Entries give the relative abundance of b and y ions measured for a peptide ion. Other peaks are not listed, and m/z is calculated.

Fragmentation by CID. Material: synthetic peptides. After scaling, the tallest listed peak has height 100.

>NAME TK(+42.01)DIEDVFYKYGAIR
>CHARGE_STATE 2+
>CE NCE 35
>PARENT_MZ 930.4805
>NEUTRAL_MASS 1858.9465
* [272.160]=3 "b2"
* [288.203]=1 "y2"
* [359.240]=2 "y3"
* [387.187]=23 "b3"
* [416.262]=17 "y4"
* [500.271]=100 "b4"
* [579.325]=47 "y5"
* [616.327]=3 "y10^2+"
* [629.314]=7 "b5"
* [680.848]=2 "y11^2+"
* [707.420]=37 "y6"
* [737.390]=29 "y12^2+"
* [744.341]=15 "b6"
* [786.883]=3 "b13^2+"
* [794.904]=29 "y13^2+"
* [843.409]=11 "b7"
* [870.483]=39 "y7"
* [879.957]=10 "y14^2+"
* [990.478]=8 "b8"
* [1017.552]=62 "y8"
* [1116.620]=42 "y9"
* [1153.541]=6 "b9"
* [1231.647]=35 "y10"
* [1281.636]=4 "b10"
* [1360.690]=35 "y11"
* [1444.699]=12 "b11"
* [1473.774]=13 "y12"
* [1501.721]=2 "b12"
* [1572.758]=3 "b13"
* [1588.801]=19 "y13"
* [1685.842]=3 "b14"
//

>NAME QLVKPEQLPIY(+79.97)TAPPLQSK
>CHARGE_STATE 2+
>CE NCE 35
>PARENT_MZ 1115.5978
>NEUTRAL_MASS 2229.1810
* [362.203]=3 "y3"
* [572.340]=6 "y5"
* [669.393]=100 "y6"
* [695.409]=3 "b6"
* [740.430]=14 "y7"
* [768.397]=2 "y13^2+"
* [823.467]=2 "b7"
* [829.931]=1 "b14^2+"
* [832.918]=2 "y14^2+"
* [841.478]=8 "y8"
* [878.458]=1 "b15^2+"
* [881.445]=11 "y15^2+"
* [936.551]=11 "b8"
* [945.492]=70 "y16^2+"
* [995.026]=10 "y17^2+"
* [999.029]=2 "b17^2+"
* [1033.604]=8 "b9"
* [1042.545]=5 "b18^2+"
* [1051.568]=9 "y18^2+"
* [1084.507]=19 "y9"
* [1146.688]=1 "b10"
* [1197.592]=3 "y10"
* [1294.644]=69 "y11"
* [1389.718]=1 "b11"
* [1407.728]=15 "y12"
* [1535.787]=1 "y13"
* [1561.803]=2 "b13"
* [1664.829]=2 "y14"
* [1761.882]=41 "y15"
//

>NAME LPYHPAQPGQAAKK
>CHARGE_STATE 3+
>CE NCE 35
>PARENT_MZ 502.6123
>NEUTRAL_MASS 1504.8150
* [211.144]=6 "b2"
* [275.208]=1 "y2"
* [340.182]=6 "b6^2+"
* [346.245]=3 "y3"
* [350.211]=50 "y7^2+"
* [374.207]=3 "b3"
* [404.211]=62 "b7^2+"
* [414.240]=6 "y8^2+"
* [417.282]=10 "y4"
* [452.737]=3 "b8^2+"
* [481.248]=9 "b9^2+"
* [511.266]=10 "b4"
* [545.341]=13 "y5"
* [566.815]=22 "y11^2+"
* [580.796]=4 "b11^2+"
* [602.362]=9 "y6"
* [616.315]=3 "b12^2+"
* [648.346]=38 "y12^2+"
* [679.356]=16 "b6"
* [680.362]=13 "b13^2+"
* [696.873]=79 "y13^2+"
* [699.415]=100 "y7"
* [807.415]=29 "b7"
* [827.473]=3 "y8"
* [898.510]=1 "y9"
* [995.563]=9 "y10"
//

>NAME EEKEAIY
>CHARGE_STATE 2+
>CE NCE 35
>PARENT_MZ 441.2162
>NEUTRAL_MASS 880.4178
* [182.081]=100 "y1"
* [295.165]=7 "y2"
* [623.340]=3 "y5"
* [700.351]=14 "b6"
//

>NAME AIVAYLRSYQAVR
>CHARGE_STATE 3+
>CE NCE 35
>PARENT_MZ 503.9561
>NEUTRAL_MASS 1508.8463
* [185.128]=10 "b2"
* [284.197]=7 "b3"
* [345.224]=2 "y3"
* [355.234]=5 "b4"
* [394.245]=5 "b7^2+"
* [437.761]=1 "b8^2+"
* [440.243]=6 "y7^2+"
* [473.283]=8 "y4"
* [496.785]=3 "y8^2+"
* [518.297]=2 "b5"
* [519.293]=3 "b9^2+"
* [578.317]=17 "y9^2+"
* [583.322]=1 "b10^2+"
* [613.836]=32 "y10^2+"
* [631.381]=3 "b6"
* [663.370]=100 "y11^2+"
* [723.378]=3 "y6"
//

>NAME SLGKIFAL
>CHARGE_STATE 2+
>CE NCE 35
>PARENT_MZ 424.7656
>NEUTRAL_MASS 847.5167
* [132.102]=3 "y1"
* [201.123]=29 "b2"
* [203.139]=3 "y2"
* [350.207]=2 "y3"
* [359.218]=3 "b7^2+"
* [381.250]=2 "y7^2+"
* [386.240]=2 "b4"
* [463.292]=1 "y4"
* [499.324]=2 "b5"
* [646.392]=6 "b6"
* [648.408]=100 "y6"
* [717.429]=20 "b7"
//

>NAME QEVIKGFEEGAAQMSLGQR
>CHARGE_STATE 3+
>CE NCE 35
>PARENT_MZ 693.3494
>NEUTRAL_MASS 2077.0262
* [237.145]=2 "y4^2+"
* [258.108]=7 "b2"
* [280.661]=2 "y5^2+"
* [303.178]=17 "y2"
* [328.192]=6 "b6^2+"
* [346.181]=4 "y6^2+"
* [357.177]=13 "b3"
* [360.199]=75 "y3"
* [401.727]=22 "b7^2+"
* [410.211]=12 "y7^2+"
* [445.729]=13 "y8^2+"
* [466.248]=2 "b8^2+"
* [470.261]=10 "b4"
* [473.283]=50 "y4"
* [481.248]=2 "y9^2+"
* [509.759]=6 "y10^2+"
* [530.769]=3 "b9^2+"
* [559.280]=3 "b10^2+"
* [560.315]=100 "y5"
* [574.280]=7 "y11^2+"
* [594.798]=12 "b11^2+"
* [598.356]=7 "b5"
* [630.317]=61 "b12^2+"
* [638.801]=16 "y12^2+"
* [655.377]=7 "b6"
* [691.356]=8 "y6"
* [712.335]=6 "y13^2+"
* [740.846]=2 "y14^2+"
* [759.867]=52 "b14^2+"
* [802.446]=18 "b7"
* [803.383]=25 "b15^2+"
* [804.894]=14 "y15^2+"
* [819.414]=62 "y7"
* [859.925]=31 "b16^2+"
* [861.436]=17 "y16^2+"
* [888.435]=12 "b17^2+"
* [890.451]=68 "y8"
* [910.970]=17 "y17^2+"
* [931.488]=67 "b8"
* [952.465]=32 "b18^2+"
* [961.488]=7 "y9"
* [975.491]=9 "y18^2+"
* [1018.510]=6 "y10"
* [1060.531]=5 "b9"
* [1117.552]=2 "b10"
* [1147.552]=3 "y11"
* [1188.589]=6 "b11"
* [1259.627]=8 "b12"
//

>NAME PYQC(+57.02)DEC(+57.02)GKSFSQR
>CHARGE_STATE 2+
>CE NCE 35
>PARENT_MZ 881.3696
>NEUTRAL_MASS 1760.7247
* [261.123]=4 "b2"
* [303.178]=5 "y2"
* [389.182]=24 "b3"
* [390.210]=17 "y3"
* [405.217]=3 "y7^2+"
* [485.232]=4 "y8^2+"
* [537.278]=24 "y4"
* [549.213]=7 "b4"
* [569.718]=7 "b9^2+"
* [607.267]=5 "y10^2+"
* [624.310]=100 "y5"
* [664.240]=43 "b5"
* [686.768]=6 "b11^2+"
* [751.312]=38 "y12^2+"
* [752.405]=11 "y6"
* [793.282]=11 "b6"
* [794.314]=6 "b13^2+"
* [809.426]=48 "y7"
* [832.843]=65 "y13^2+"
* [953.313]=16 "b7"
* [969.457]=49 "y8"
* [1010.334]=4 "b8"
* [1098.500]=85 "y9"
* [1138.429]=40 "b9"
* [1213.527]=30 "y10"
* [1225.461]=7 "b10"
* [1372.530]=19 "b11"
* [1373.557]=61 "y11"
* [1459.562]=8 "b12"
* [1501.616]=9 "y12"
* [1587.620]=7 "b13"
* [1664.679]=2 "y13"
//

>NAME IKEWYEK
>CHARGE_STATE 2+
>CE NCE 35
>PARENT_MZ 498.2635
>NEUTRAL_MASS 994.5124
* [147.113]=2 "y1"
* [242.186]=35 "b2"
* [371.229]=5 "b3"
* [425.211]=2 "b6^2+"
* [439.219]=2 "y3"
* [441.721]=17 "y6^2+"
* [625.298]=12 "y4"
* [754.341]=100 "y5"
* [849.414]=9 "b6"
* [882.436]=2 "y6"
//

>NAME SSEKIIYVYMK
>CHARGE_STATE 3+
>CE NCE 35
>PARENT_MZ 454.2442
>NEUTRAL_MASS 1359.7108
* [147.113]=10 "y1"
* [175.071]=16 "b2"
* [216.608]=2 "b4^2+"
* [221.112]=10 "y3^2+"
* [270.646]=18 "y4^2+"
* [273.150]=2 "b5^2+"
* [278.153]=8 "y2"
* [304.114]=4 "b3"
* [329.692]=29 "b6^2+"
* [352.178]=71 "y5^2+"
* [408.720]=27 "y6^2+"
* [411.224]=35 "b7^2+"
* [432.209]=14 "b4"
* [441.217]=78 "y3"
* [465.262]=2 "y7^2+"
* [529.309]=10 "y8^2+"
* [540.285]=84 "y4"
* [542.290]=20 "b9^2+"
* [545.293]=57 "b5"
* [593.831]=84 "y9^2+"
* [607.810]=14 "b10^2+"
* [637.347]=47 "y10^2+"
* [658.377]=63 "b6"
* [703.348]=100 "y5"
* [816.432]=6 "y6"
* [821.440]=29 "b7"
* [920.509]=2 "b8"
//

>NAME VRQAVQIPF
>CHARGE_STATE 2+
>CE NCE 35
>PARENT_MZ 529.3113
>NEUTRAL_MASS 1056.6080
* [166.086]=1 "y1"
* [263.139]=76 "y2"
* [376.223]=10 "y3"
* [384.235]=2 "b3"
* [398.245]=5 "b7^2+"
* [446.772]=12 "b8^2+"
* [455.272]=3 "b4"
* [504.282]=5 "y4"
* [554.341]=8 "b5"
* [682.399]=11 "b6"
* [795.484]=100 "b7"
//

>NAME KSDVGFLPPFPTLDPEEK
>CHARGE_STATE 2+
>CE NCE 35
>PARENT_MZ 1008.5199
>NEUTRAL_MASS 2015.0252
* [430.230]=1 "b4"
* [502.251]=23 "y4"
* [617.278]=2 "y5"
* [634.320]=3 "b6"
* [635.322]=2 "y11^2+"
* [730.362]=4 "y6"
* [747.404]=46 "b7"
* [831.409]=2 "y7"
* [843.443]=2 "y15^2+"
* [844.456]=3 "b8"
* [928.462]=12 "y8"
* [935.467]=2 "b17^2+"
* [944.472]=3 "y17^2+"
* [1075.531]=1 "y9"
* [1088.578]=11 "b10"
* [1172.583]=7 "y10"
* [1269.636]=100 "y11"
* [1286.678]=1 "b12"
* [1382.720]=9 "y12"
* [1399.762]=4 "b13"
* [1514.789]=37 "b14"
* [1529.789]=2 "y13"
* [1586.810]=4 "y14"
* [1685.879]=2 "y15"
* [1740.884]=2 "b16"
* [1887.938]=1 "y17"
//

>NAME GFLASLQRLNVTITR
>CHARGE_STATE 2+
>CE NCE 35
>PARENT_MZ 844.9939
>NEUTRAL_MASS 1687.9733
* [276.167]=8 "y2"
* [318.181]=20 "b3"
* [389.218]=13 "b4"
* [476.250]=5 "b5"
* [486.801]=5 "y8^2+"
* [490.298]=28 "y4"
* [493.793]=3 "b9^2+"
* [550.830]=7 "y9^2+"
* [589.367]=22 "y5"
* [600.348]=25 "b11^2+"
* [607.372]=8 "y10^2+"
* [650.872]=18 "b12^2+"
* [686.407]=25 "y12^2+"
* [703.410]=40 "y6"
* [707.414]=3 "b13^2+"
* [717.393]=7 "b7"
* [742.949]=22 "y13^2+"
* [757.938]=7 "b14^2+"
* [816.494]=100 "y7"
* [873.494]=27 "b8"
* [972.595]=10 "y8"
* [986.578]=23 "b9"
* [1100.653]=33 "y9"
* [1199.690]=52 "b11"
* [1213.738]=3 "y10"
* [1300.770]=28 "y11"
* [1413.821]=32 "b13"
* [1514.869]=52 "b14"
//